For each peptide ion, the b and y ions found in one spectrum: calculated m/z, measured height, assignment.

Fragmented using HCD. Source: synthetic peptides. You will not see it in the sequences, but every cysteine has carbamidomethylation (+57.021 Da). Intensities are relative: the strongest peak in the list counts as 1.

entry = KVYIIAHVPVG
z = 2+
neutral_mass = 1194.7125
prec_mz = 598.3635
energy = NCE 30
#m/z,Int.,annotation
175.11,0.04,y2
228.17,0.07,b2
272.16,1.00,y3
371.23,0.06,y4
391.23,0.03,b3
413.25,0.21,b7^2
462.79,0.12,b8^2
504.32,0.04,b4
508.29,0.02,y5
511.31,0.06,b9^2
560.85,0.07,b10^2
579.32,0.03,y6
617.40,0.04,b5
688.44,0.09,b6
692.41,0.03,y7
805.49,0.02,y8
825.50,0.19,b7
924.57,0.49,b8
968.56,0.08,y9
1067.62,0.03,y10

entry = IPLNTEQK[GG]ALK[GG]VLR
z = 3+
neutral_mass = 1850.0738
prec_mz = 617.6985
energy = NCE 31
#m/z,Int.,annotation
175.12,0.30,y1
211.14,0.48,b2
288.20,0.24,y2
371.75,0.20,y5^2
387.27,0.46,y3
528.34,0.16,y7^2
555.30,0.20,b9^2
592.37,0.18,y8^2
629.41,0.74,y4
656.89,0.10,y9^2
707.41,0.36,y10^2
732.91,0.12,b11^2
742.49,0.80,y5
764.43,0.80,y11^2
782.45,0.12,b12^2
813.53,0.64,y6
820.98,0.70,y12^2
869.50,1.00,y13^2
1055.67,0.14,y7
1183.73,0.12,y8

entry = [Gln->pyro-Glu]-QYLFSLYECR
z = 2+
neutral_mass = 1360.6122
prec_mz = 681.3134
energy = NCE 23
#m/z,Int.,annotation
175.12,0.05,y1
335.15,0.17,y2
370.67,0.01,y5^2
388.19,0.65,b3
414.19,0.01,y6^2
464.19,0.34,y3
487.72,0.21,y7^2
535.26,0.34,b4
544.27,0.07,y8^2
622.29,0.19,b5
627.26,0.91,y4
735.37,0.04,b6
740.34,0.40,y5
827.37,1.00,y6
898.43,0.03,b7
974.44,0.23,y7
1087.52,0.01,y8

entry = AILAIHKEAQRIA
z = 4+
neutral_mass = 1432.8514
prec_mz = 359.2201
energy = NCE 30
#m/z,Int.,annotation
185.13,0.14,b2
318.18,0.03,y8^3
355.88,0.05,y9^3
359.24,1.00,y3
379.56,0.03,y10^3
408.24,0.10,y7^2
417.25,0.05,y11^3
476.77,0.80,y8^2
487.30,0.06,y4
533.31,0.23,y9^2
558.34,0.17,y5
568.83,0.46,y10^2
625.37,0.16,y11^2
687.38,0.39,y6
815.47,0.44,y7
952.53,0.07,y8

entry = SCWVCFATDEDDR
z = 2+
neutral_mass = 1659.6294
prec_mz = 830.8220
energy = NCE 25
#m/z,Int.,annotation
175.12,0.06,y1
248.07,0.43,b2
290.15,0.07,y2
405.17,0.03,y3
434.15,0.48,b3
533.22,0.21,b4
534.22,0.08,y4
564.72,0.04,y9^2
649.24,0.10,y5
693.25,0.05,b5
707.29,0.17,y11^2
750.29,0.27,y6
787.31,0.01,y12^2
821.33,0.36,y7
840.32,0.04,b6
911.35,0.03,b7
968.40,0.36,y8
1128.43,1.00,y9
1227.49,0.43,y10
1413.57,0.23,y11

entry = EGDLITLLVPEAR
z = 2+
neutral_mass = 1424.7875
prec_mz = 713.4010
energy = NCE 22
#m/z,Int.,annotation
246.16,0.04,y2
302.10,0.10,b3
415.18,0.23,b4
472.25,0.85,y4
528.27,0.36,b5
571.32,0.54,y5
629.31,0.12,b6
684.40,0.57,y6
742.40,0.18,b7
797.49,0.26,y7
855.48,0.21,b8
898.54,1.00,y8
954.55,0.21,b9
1011.62,0.19,y9
1124.70,0.02,y10

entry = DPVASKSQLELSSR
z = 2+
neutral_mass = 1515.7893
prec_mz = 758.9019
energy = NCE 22
#m/z,Int.,annotation
175.12,0.01,y1
312.16,0.04,b3
349.18,0.02,y3
383.19,0.06,b4
462.27,0.02,y4
470.22,0.04,b5
567.81,0.01,y10^2
591.31,0.02,y5
598.32,0.03,b6
603.33,0.06,y11^2
652.86,0.04,y12^2
685.35,0.01,b7
701.39,1.00,y13^2
704.39,0.02,y6
832.45,0.02,y7
919.48,0.11,y8
1047.58,0.03,y9
1055.54,0.01,b10
1134.61,0.06,y10
1205.65,0.04,y11

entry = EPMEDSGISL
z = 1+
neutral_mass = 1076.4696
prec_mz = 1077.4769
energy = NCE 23
#m/z,Int.,annotation
219.13,0.01,y2
358.14,0.03,b3
476.27,0.05,y5
487.19,0.07,b4
591.30,0.04,y6
602.21,0.07,b5
689.24,0.11,b6
720.34,0.07,y7
746.27,0.16,b7
851.38,0.04,y8
859.35,1.00,b8
946.38,0.24,b9
948.43,0.03,y9

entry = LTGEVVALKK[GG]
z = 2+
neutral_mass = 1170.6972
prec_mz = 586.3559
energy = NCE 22
#m/z,Int.,annotation
215.14,0.41,b2
261.16,0.20,y1
272.16,0.02,b3
386.26,0.01,y6^2
389.25,0.25,y2
401.20,0.32,b4
479.29,0.19,y8^2
500.27,0.39,b5
502.33,0.27,y3
529.81,0.24,y9^2
573.37,0.76,y4
599.34,0.26,b6
670.38,0.15,b7
672.44,1.00,y5
771.51,0.47,y6
783.46,0.12,b8
900.55,0.07,y7
911.56,0.07,b9
957.57,0.65,y8
1058.62,0.09,y9

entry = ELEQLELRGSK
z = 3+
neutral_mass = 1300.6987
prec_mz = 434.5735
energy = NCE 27
#m/z,Int.,annotation
147.11,0.06,y1
224.14,0.05,y4^2
234.14,0.02,y2
243.13,0.11,b2
280.68,0.28,y5^2
291.17,0.04,y3
345.20,0.57,y6^2
401.74,1.00,y7^2
447.27,0.06,y4
465.77,0.46,y8^2
530.29,0.66,y9^2
560.35,0.14,y5
586.84,0.07,y10^2
689.39,0.14,y6
802.48,0.10,y7

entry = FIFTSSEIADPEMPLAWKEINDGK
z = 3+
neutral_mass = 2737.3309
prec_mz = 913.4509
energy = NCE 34
#m/z,Int.,annotation
147.11,0.24,y1
204.13,0.45,y2
261.16,0.99,b2
319.16,0.11,y3
433.20,0.37,y4
546.29,0.20,y5
635.84,0.22,y11^2
675.33,0.38,y6
701.36,0.15,y12^2
803.43,0.35,y7
812.38,0.15,b7
814.41,0.54,y14^2
871.92,0.13,y15^2
907.44,0.19,y16^2
989.51,0.54,y8
1060.54,0.44,y9
1173.63,0.13,y10
1270.68,1.00,y11
1401.72,0.17,y12
1627.81,0.38,y14
1742.84,0.11,y15

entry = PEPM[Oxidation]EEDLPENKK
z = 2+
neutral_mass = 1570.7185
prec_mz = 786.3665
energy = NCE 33
#m/z,Int.,annotation
147.11,0.08,y1
227.10,0.26,b2
275.21,0.07,y2
324.16,0.02,b3
389.25,0.10,y3
471.19,0.02,b4
518.29,0.02,y4
615.35,0.42,y5
624.79,0.08,y10^2
673.32,1.00,y11^2
728.43,0.21,y6
729.28,0.02,b6
843.46,0.09,y7
844.30,0.04,b7
957.39,0.05,b8
972.50,0.08,y8
1101.54,0.17,y9
1248.58,0.04,y10
1345.63,0.10,y11

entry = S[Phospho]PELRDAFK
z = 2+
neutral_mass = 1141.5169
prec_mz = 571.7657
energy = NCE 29
#m/z,Int.,annotation
147.11,0.29,y1
294.18,0.10,y2
365.22,0.18,y3
375.22,0.05,y6^2
394.10,0.03,b3
439.74,0.09,y7^2
480.25,0.04,y4
488.27,1.00,y8^2
636.35,0.07,y5
749.43,0.32,y6
849.35,0.03,b7
878.47,0.07,y7
975.53,0.03,y8
996.42,0.06,b8